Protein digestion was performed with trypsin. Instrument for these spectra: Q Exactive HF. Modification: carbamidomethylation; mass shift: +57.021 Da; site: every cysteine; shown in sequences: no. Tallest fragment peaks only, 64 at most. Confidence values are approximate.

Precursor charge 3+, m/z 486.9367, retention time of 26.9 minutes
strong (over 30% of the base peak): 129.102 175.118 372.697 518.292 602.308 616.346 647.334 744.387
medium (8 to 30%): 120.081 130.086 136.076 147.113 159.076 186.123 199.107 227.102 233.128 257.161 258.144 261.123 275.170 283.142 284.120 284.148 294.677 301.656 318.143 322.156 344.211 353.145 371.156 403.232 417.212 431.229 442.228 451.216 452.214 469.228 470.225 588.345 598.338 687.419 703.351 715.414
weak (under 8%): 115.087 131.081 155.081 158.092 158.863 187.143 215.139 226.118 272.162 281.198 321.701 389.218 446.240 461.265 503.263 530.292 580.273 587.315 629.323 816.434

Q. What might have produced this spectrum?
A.
1. GKLGPYVPEGSVQK (prob. 0.99)

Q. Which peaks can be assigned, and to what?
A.
y1-18: 129.102
y1-17: 130.086
immonium Y: 136.076
y1: 147.113
int. GP: 155.081
b2: 186.123
int. PE-28: 199.107
int. PE: 227.102
int. PY-28: 233.128
y2-18: 257.161
y2-17: 258.144
int. PY: 261.123
y2: 275.170
b3-18: 281.198
int. GPY: 318.143
int. PEGS: 371.156
y7^2: 372.697
int. GPYV: 417.212
int. LGPY: 431.229
int. PEGSV: 470.225
y5: 518.292
a6: 588.345
b6-18: 598.338
b6: 616.346
y6-18: 629.323
y6: 647.334
a7: 687.419
b7: 715.414
y7: 744.387
Apparently also in the isolation window: SALTPCGIR [z=2] - b2 159.076, y1 175.118, b3 272.162, y5 602.308, y6 703.351, y7 816.434